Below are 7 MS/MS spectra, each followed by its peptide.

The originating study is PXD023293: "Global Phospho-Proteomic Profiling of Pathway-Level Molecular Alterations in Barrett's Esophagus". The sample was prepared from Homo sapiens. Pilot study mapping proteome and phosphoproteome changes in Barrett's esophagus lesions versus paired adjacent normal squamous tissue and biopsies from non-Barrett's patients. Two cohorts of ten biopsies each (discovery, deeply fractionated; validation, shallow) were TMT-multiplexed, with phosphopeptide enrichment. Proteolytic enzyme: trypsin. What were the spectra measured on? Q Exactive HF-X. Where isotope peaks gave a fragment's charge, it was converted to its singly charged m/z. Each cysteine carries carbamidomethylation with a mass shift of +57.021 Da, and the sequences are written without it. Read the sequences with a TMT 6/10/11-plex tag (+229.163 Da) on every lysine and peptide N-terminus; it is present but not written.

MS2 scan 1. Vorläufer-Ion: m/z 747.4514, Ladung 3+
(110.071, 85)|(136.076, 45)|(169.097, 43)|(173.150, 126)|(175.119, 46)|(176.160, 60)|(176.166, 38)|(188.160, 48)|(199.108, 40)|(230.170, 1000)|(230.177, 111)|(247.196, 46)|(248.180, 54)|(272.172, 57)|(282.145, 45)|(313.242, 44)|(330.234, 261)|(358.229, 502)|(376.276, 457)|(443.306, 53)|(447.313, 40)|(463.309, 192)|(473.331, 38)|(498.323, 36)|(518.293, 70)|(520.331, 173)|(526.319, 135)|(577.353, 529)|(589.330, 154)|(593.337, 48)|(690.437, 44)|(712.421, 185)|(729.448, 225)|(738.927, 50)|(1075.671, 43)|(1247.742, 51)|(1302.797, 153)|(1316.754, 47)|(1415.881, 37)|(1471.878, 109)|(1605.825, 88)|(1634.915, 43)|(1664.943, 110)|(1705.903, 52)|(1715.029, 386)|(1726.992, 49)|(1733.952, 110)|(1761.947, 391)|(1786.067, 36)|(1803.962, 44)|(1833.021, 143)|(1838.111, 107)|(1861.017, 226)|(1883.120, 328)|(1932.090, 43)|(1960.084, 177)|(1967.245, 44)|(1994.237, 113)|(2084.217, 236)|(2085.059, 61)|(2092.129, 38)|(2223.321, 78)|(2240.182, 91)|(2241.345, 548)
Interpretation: QPAPTTIGGLNKKPM, secure
Modified residues: only the fixed ones
Formula: C92[13C]12H177N22[15N]3O26S
Calculated mass: 2239.3331 Da
Precursor error: -0.3 ppm
Share of listed intensity explained: 33%
Residues whose order the peaks leave open: P4-T6, G8-L10, N11-K13, P14-M15
Identified fragments: 1075.671 -> y5, 1302.797 -> y8, 1415.881 -> y9, 1715.029 -> y12, 1786.067 -> y13, 1883.120 -> y14, 358.229 -> b1, 526.319 -> b3, 1994.237 -> b13, 330.234 -> a1, 498.323 -> a3, 230.170 -> whole tag

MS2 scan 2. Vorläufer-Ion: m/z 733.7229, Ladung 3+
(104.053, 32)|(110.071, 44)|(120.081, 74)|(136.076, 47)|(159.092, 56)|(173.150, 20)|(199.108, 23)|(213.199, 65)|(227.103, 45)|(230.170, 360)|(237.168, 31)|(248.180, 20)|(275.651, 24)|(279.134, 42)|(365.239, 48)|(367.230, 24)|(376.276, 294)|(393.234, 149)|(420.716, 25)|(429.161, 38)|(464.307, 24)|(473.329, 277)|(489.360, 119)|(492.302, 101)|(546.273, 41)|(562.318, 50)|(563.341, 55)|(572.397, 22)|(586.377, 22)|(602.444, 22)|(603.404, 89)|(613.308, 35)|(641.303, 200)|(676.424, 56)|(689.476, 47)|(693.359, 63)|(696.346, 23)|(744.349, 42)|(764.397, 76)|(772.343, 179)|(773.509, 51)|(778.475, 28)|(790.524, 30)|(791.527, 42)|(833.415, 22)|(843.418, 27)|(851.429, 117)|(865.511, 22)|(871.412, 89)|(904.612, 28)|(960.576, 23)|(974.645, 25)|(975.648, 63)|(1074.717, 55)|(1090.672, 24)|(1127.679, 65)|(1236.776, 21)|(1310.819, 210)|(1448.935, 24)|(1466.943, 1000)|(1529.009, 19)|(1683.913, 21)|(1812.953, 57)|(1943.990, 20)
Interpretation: AFNMASPESDFGINLK, secure
Modified residues: only the fixed ones
Formula: C93[13C]8H157N21[15N]2O29S
Calculated mass: 2198.1447 Da
Precursor error: +1.0 ppm
Share of listed intensity explained: 27%
Residues whose order the peaks leave open: A1-N3, P7-F11, G12-I13
Identified fragments: 376.276 -> y1, 489.360 -> y2, 603.404 -> y3, 773.509 -> y5, 562.318 -> b3, 693.359 -> b4, 764.397 -> b5, 851.429 -> b6, 586.377 -> y3-NH3, 833.415 -> b6-H2O, 104.053 -> imm. M, 120.081 -> imm. F, 230.170 -> whole tag

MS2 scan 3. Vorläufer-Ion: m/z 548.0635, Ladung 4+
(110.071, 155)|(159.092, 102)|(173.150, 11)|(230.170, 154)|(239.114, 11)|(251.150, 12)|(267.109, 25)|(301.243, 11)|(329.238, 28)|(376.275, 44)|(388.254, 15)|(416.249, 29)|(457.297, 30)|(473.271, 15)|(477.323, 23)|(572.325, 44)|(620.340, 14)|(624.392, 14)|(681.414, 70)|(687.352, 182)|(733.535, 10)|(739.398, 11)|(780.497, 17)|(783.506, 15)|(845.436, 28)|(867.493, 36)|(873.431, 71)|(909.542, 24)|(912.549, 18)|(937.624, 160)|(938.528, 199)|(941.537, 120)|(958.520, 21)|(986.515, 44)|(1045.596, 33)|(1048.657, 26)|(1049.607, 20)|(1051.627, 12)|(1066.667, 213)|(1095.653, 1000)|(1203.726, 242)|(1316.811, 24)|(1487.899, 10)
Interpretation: VQN[Deamidated]DWLHEGFKK, secure
Modified residues: deamidation on N3
Formula: C93[13C]12H160N21[15N]3O26
Calculated mass: 2188.2249 Da
Precursor error: -0.0 ppm
Share of listed intensity explained: 49%
Residues whose order the peaks leave open: G9-F10
Identified fragments: 376.275 -> y1, 733.535 -> y2, 937.624 -> y4, 1066.667 -> y5, 1203.726 -> y6, 1316.811 -> y7, 329.238 -> b1, 457.297 -> b2, 572.325 -> b3, 687.352 -> b4, 873.431 -> b5, 986.515 -> b6, 1048.657 -> y5-H2O, 301.243 -> a1, 845.436 -> a5, 958.520 -> a6, 239.114 -> HE-CO internal, 251.150 -> LH internal, 267.109 -> HE internal, 110.071 -> imm. H, 159.092 -> imm. W, 230.170 -> whole tag

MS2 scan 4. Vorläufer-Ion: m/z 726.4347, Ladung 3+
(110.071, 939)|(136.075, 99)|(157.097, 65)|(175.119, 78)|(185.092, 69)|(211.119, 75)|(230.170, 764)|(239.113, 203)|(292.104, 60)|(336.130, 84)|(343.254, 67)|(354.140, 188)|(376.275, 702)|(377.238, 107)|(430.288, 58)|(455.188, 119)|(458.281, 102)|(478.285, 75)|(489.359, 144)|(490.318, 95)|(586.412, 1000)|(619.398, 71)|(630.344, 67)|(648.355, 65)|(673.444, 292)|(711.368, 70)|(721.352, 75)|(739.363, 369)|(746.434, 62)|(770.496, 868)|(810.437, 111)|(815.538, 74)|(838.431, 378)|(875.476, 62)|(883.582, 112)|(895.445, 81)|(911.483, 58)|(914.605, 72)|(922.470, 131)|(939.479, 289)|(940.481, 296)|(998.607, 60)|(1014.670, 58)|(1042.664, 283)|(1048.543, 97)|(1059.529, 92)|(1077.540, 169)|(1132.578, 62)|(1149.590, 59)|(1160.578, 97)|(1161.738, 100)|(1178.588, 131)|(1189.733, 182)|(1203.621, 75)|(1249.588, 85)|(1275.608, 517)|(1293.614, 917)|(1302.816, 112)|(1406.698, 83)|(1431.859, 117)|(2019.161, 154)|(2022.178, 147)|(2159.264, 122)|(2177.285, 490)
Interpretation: IDKVQFLEQQNK, secure
Modified residues: only the fixed ones
Formula: C90[13C]12H168N21[15N]3O27
Calculated mass: 2176.2824 Da
Precursor error: -0.1 ppm
Share of listed intensity explained: 26%
Residues whose order the peaks leave open: none
Identified fragments: 376.275 -> y1, 490.318 -> y2, 746.434 -> y4, 875.476 -> y5, 343.254 -> b1, 458.281 -> b2, 815.538 -> b3, 914.605 -> b4, 1042.664 -> b5, 1189.733 -> b6, 1302.816 -> b7, 1431.859 -> b8, 430.288 -> a2, 1014.670 -> a5, 1161.738 -> a6, 2177.285 -> precursor, 230.170 -> whole tag

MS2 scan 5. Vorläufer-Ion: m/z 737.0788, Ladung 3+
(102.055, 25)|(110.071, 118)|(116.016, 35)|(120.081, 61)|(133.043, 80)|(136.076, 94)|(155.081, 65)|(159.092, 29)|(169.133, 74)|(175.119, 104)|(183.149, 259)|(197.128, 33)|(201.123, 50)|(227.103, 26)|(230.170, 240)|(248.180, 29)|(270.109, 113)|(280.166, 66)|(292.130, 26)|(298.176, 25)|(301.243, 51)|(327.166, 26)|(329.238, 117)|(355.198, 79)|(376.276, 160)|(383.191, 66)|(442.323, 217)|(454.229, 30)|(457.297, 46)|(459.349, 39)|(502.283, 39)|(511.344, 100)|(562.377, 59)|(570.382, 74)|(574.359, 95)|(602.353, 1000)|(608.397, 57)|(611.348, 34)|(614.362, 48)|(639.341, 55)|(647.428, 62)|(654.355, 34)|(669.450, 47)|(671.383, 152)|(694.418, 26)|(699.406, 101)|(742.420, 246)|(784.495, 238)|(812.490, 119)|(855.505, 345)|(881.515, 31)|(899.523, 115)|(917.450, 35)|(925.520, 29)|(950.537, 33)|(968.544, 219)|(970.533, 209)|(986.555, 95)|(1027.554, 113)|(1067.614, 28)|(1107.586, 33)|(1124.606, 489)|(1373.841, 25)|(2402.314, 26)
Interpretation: VICPISSVPGN[Deamidated]LAGPTQLR, secure
Modified residues: deamidation on N11
Formula: C94[13C]4H166N25[15N]O29S
Calculated mass: 2208.2139 Da
Precursor error: +0.3 ppm
Share of listed intensity explained: 75%
Residues whose order the peaks leave open: P15-L18
Identified fragments: 175.119 -> y1, 614.362 -> y5, 671.383 -> y6, 742.420 -> y7, 855.505 -> y8, 970.533 -> y9, 1027.554 -> y10, 1124.606 -> y11, 329.238 -> b1, 442.323 -> b2, 602.353 -> b3, 699.406 -> b4, 812.490 -> b5, 899.523 -> b6, 986.555 -> b7, 654.355 -> y6-NH3, 1107.586 -> y11-NH3, 881.515 -> b6-H2O, 968.544 -> b7-H2O, 1067.614 -> b8-H2O, 301.243 -> a1, 574.359 -> a3, 784.495 -> a5, 155.081 -> PG internal, 169.133 -> VP-CO internal, 197.128 -> VP internal, 201.123 -> IS internal, 270.109 -> PGN[Deamidated] internal, 280.166 -> PIS-H2O internal, 298.176 -> PIS internal, 327.166 -> PTQ internal, 383.191 -> PGN[Deamidated]L internal, 454.229 -> PGN[Deamidated]LA internal, 133.043 -> imm. C(cam), 230.170 -> whole tag

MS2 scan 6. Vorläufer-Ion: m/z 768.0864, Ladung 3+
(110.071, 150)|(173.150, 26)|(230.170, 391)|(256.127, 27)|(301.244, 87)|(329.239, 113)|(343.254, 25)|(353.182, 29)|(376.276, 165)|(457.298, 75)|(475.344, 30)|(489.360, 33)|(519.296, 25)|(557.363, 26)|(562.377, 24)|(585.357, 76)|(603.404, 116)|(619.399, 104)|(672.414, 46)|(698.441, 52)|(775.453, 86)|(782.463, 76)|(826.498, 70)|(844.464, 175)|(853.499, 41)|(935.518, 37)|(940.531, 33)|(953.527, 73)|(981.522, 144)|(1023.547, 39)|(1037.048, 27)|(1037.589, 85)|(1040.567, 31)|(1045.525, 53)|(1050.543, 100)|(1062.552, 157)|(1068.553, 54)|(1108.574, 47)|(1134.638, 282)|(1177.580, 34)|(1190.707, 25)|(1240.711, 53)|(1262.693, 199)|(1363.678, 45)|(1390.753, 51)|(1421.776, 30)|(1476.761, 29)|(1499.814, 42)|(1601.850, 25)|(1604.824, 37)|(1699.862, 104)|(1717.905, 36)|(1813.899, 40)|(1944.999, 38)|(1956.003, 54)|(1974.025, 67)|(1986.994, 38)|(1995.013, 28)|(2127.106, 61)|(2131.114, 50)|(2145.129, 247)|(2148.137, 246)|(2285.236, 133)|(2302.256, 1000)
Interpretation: VQQLQISVDQHGDNLK + a sodium ion in place of a proton (+21.982 Da) (site open), probable
Identified fragments: 376.276 -> y1, 489.360 -> y2, 603.404 -> y3, 775.453 -> y5, 1040.567 -> y7, 1177.580 -> y8, 1363.678 -> y10, 1476.761 -> y11, 1604.824 -> y12, 1717.905 -> y13, 1974.025 -> y15, 329.239 -> b1, 457.298 -> b2, 585.357 -> b3, 698.441 -> b4, 826.498 -> b5, 1262.693 -> b9, 1390.753 -> b10, 1699.862 -> b13, 1813.899 -> b14, 1023.547 -> y7-NH3, 1956.003 -> y15-H2O, 301.244 -> a1, 557.363 -> a3, 2302.256 -> precursor, 110.071 -> imm. H, 230.170 -> whole tag

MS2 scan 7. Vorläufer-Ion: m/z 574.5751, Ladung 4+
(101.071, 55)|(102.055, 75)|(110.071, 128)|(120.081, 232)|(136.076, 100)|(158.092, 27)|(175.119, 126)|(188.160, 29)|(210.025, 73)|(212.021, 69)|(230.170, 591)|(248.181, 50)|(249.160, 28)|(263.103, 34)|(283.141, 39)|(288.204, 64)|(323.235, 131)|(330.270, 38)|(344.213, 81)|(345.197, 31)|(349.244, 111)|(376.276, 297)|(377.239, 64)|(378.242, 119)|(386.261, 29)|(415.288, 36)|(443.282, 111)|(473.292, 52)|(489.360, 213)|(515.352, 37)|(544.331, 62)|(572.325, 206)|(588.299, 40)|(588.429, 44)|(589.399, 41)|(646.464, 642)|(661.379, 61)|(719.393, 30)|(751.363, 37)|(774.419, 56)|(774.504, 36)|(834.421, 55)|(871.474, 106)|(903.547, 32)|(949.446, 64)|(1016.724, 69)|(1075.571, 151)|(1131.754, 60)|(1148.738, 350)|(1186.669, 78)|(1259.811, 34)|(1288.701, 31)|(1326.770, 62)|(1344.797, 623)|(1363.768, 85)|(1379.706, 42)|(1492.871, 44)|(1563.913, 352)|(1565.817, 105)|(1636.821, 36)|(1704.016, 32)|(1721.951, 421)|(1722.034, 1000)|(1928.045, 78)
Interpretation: NVEFDDSQDKAVLK, secure
Modified residues: only the fixed ones
Formula: C93[13C]12H170N21[15N]3O32
Calculated mass: 2294.2727 Da
Precursor error: -0.6 ppm
Share of listed intensity explained: 29%
Residues whose order the peaks leave open: none
Identified fragments: 376.276 -> y1, 489.360 -> y2, 588.429 -> y3, 1016.724 -> y5, 1131.754 -> y6, 1259.811 -> y7, 344.213 -> b1, 443.282 -> b2, 572.325 -> b3, 719.393 -> b4, 834.421 -> b5, 949.446 -> b6, 1636.821 -> b10, 415.288 -> a2, 544.331 -> a3, 101.071 -> imm. Q, 102.055 -> imm. E, 120.081 -> imm. F, 230.170 -> whole tag